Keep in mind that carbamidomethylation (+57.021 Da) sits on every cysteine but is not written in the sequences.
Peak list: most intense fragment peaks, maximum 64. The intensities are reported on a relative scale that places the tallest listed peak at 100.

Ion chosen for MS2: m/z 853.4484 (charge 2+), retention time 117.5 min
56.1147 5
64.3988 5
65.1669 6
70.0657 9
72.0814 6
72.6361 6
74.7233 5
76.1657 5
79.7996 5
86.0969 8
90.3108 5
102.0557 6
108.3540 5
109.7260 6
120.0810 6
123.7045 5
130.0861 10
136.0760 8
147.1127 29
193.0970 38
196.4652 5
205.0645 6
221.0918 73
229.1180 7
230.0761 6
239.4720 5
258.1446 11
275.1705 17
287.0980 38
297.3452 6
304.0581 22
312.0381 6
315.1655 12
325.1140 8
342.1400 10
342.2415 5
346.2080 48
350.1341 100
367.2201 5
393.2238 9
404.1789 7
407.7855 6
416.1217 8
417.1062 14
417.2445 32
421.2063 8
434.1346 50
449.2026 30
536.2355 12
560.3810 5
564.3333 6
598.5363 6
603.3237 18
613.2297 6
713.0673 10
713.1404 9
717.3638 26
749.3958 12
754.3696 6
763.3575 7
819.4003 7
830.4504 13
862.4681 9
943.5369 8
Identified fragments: y1 +K (147.1127); y2 +Q (275.1705); y3 +A (346.2080); y4 +A (417.2445); y5 +W (603.3237); y6 +N (717.3638); y7 +L (830.4504); y8 +L (943.5369); b2 +GY (221.0918); b3 +E (350.1341); b4 +V (449.2026); b5 +S (536.2355); b7 +QV (763.3575); y1-NH3 (130.0861); y2-NH3 (258.1446); a2 (193.0970); a4 (421.2063); internal EV (229.1180); internal VSQ (315.1655); immonium V (72.0814); immonium L/I (86.0969); immonium E (102.0557); immonium Y (136.0760)
Suggested sequence: GYEVSQVLLNWAAQK (99%)
Elemental formula: C78H120N20O23
Calculated monoisotopic mass: 1704.8835 Da
Share of listed intensity explained: 59%
Bonds covered: 12 of 14
Organism: Cryptococcus neoformans
Measured neutral mass: 1704.882 Da
Residues whose order the peaks leave open: G1-Y2, Q6-V7

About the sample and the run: organism=Cryptococcus neoformans VNI. Sample conditions: strain: clinical isolate 2807 (VNI); material: cytoplasmic protein extract of yeast cells; medium: minimal medium. The digestion used trypsin. Data acquired on Q Exactive HF.